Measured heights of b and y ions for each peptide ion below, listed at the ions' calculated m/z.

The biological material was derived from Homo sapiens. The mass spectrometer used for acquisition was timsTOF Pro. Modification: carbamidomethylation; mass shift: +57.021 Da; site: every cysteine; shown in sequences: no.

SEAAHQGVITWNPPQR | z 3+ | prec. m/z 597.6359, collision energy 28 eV
306.167	56	y5++
400.230	77	y3
496.215	59	b5
497.283	72	y4
497.751	83	b10++
555.806	30	y9++
590.791	56	b11++
611.326	87	y5
624.274	5	b6
681.295	29	b7
752.394	29	y13++
780.363	30	b8
787.913	51	y14++
797.405	46	y6
893.448	100	b9
898.453	59	y7
994.495	32	b10
1011.537	12	y8
1294.617	34	b12

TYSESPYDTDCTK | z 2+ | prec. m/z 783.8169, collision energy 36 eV
352.150	34	b3
523.218	35	y4
624.266	41	y5
739.293	28	y6
902.356	34	y7
999.409	43	y8
1215.483	100	y10
1302.515	46	y11

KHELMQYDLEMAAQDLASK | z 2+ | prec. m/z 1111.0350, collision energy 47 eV
418.266	93	y4
639.328	32	b5
661.352	59	y6
732.389	58	y7
803.426	100	y8
930.450	40	b7
934.466	68	y9
1158.561	34	b9
1418.644	43	b11
1454.683	26	y13
1489.681	28	b12
1582.742	19	y14

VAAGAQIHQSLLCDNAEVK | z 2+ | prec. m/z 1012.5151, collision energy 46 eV
370.208	71	b5
446.261	92	y4
498.267	99	b6
560.304	92	y5
611.351	87	b7
748.410	69	b8
948.445	59	y8
963.501	60	b10
1076.585	13	b11
1148.562	36	y10
1189.669	92	b12
1276.620	100	y11
1413.679	53	y12

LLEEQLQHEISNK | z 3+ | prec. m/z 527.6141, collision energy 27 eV
356.218	66	b3
461.272	100	y4
484.762	77	y8++
613.312	93	y10++
677.833	53	y11++
727.373	63	y6
734.376	46	y12++

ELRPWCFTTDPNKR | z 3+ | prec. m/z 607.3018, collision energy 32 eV
257.658	24	y4++
341.687	26	b5++
399.235	10	b3
416.220	19	y7++
417.257	24	y3
489.754	24	y8++
514.310	100	y4
545.761	16	b8++
569.769	20	y9++
596.284	15	b9++
629.337	29	y5
682.367	44	b5
730.384	32	y6
789.386	19	y12++
831.432	18	y7
842.398	39	b6
978.500	18	y8
989.466	19	b7
1090.514	15	b8
1138.531	19	y9

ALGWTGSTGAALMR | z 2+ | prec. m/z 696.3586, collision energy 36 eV
561.318	61	y5
618.339	29	y6
719.387	74	y7
806.419	31	y8
863.440	100	y9
964.488	44	y10
1207.589	29	y12

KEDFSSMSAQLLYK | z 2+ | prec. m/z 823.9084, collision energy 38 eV
373.172	91	b3
423.260	72	y3
520.240	55	b4
694.304	100	b6
735.440	57	y6
822.472	62	y7
825.345	56	b7
1337.641	22	b12
1518.714	65	y13

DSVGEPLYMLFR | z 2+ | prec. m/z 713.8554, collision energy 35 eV
566.312	65	y4
729.375	35	y5
842.459	99	y6
939.512	100	y7
1125.576	92	y9

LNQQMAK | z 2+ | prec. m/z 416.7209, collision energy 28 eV
218.150	70	y2
349.190	75	y3
356.193	100	b3
477.249	72	y4
605.308	72	y5
615.292	33	b5
686.329	76	b6
719.350	52	y6

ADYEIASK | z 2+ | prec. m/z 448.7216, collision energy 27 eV
234.145	61	y2
305.182	40	y3
418.266	92	y4
479.177	47	b4
547.309	86	y5
592.261	18	b5
710.372	100	y6
825.399	55	y7

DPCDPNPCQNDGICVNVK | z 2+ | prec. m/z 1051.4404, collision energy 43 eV
488.145	58	b4
585.197	81	b5
619.323	84	y5
699.240	100	b6
1146.557	40	y10

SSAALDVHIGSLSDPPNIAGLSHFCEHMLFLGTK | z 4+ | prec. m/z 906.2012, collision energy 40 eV
781.384	41	b8
803.879	48	y13++
809.459	40	y7
831.410	47	b17++
894.468	30	b9
924.450	26	y16++
980.992	82	y17++
1038.521	100	b11
1086.540	50	y19++
1135.066	51	y20++
1192.580	49	y21++

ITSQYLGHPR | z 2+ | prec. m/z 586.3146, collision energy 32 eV
430.230	83	b4
466.252	67	y4
579.336	80	y5
742.399	100	y6
870.458	63	y7
957.490	50	y8
1058.538	88	y9